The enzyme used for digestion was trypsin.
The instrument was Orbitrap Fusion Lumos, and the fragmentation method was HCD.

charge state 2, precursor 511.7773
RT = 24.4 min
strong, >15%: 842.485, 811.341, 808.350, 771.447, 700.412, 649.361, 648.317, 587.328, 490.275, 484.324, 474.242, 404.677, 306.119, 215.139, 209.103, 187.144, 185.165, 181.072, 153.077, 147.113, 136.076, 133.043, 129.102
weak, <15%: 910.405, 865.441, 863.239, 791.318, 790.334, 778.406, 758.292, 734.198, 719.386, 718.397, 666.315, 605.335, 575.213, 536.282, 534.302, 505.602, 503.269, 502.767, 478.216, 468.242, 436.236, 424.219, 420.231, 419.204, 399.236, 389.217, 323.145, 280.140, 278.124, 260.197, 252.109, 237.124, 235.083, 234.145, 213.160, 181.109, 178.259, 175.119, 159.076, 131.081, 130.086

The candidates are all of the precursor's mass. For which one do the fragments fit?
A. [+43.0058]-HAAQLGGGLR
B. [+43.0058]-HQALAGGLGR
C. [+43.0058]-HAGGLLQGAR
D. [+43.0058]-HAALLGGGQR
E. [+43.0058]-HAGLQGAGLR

[+43.0058]-HAALLGGGQR, labeled D. b and y ions that find a matching peak: 7 for A, 3 for B, 5 for C, 10 for D and 5 for E.

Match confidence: 85%
Ions assigned:
771.447 → y8
842.485 → y9
587.328 → y6
474.242 → y5
700.412 → y7
181.072 → b1
153.077 → a1
323.145 → b3
252.109 → b2
503.269 → prec-NH3++
175.119 → y1
436.236 → b4